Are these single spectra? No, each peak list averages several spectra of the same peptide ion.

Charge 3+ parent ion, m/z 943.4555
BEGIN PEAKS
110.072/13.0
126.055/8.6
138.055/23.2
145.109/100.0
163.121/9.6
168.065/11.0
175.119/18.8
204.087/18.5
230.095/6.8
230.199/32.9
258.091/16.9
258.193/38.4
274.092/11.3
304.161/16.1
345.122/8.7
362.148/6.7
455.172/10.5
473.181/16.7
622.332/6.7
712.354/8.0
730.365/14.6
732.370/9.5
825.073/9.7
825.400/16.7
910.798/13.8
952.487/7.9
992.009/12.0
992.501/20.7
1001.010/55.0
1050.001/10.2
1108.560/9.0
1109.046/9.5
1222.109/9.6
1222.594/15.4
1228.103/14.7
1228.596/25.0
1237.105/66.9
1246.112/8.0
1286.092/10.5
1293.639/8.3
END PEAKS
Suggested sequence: [iTRAQ4plex]-IPC[Carbamidomethyl]SQPPTIEHGSINLPRS[Phospho]SEER
Confidence: doubtful
Other contenders: [iTRAQ4plex]-IPC[Carbamidomethyl]SQPPTIEHGSINLPRSS[Phospho]EER, doubtful; [iTRAQ4plex]-IPC[Carbamidomethyl]SQPPTIEHGS[Phospho]INLPRSSEER, doubtful
Positional isomers that this scan does not fully resolve.
Source protein: Complement factor H (Cfh, P06909)
Location: 865-887
Peaks accounted for for the leading candidate:
- tag ion, 145.109
- y22-H3PO4++, 1237.105
- y18-H3PO4++, 1001.010
- b1, 258.193
- a1, 230.199
- y1, 175.119
- internal-PC[Carbamidomethyl], 258.091
- internal-PC[Carbamidomethyl]SQ, 473.181
- y2, 304.161
- b5, 730.365
- prec-H3PO4+++, 910.798
- imm(H), 110.072
- y22++, 1286.092
- y18++, 1050.001
- y13-H3PO4++, 732.370
- y20-H3PO4++ isotope, 1109.046
- y20-H3PO4++, 1108.560
- internal-PC[Carbamidomethyl]S, 345.122
- b5-H2O, 712.354
- y17-H3PO4++, 952.487
- internal-PC[Carbamidomethyl]-CO, 230.095

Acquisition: In terms of species, the sample is from Mus musculus. Acquired with HCD fragmentation.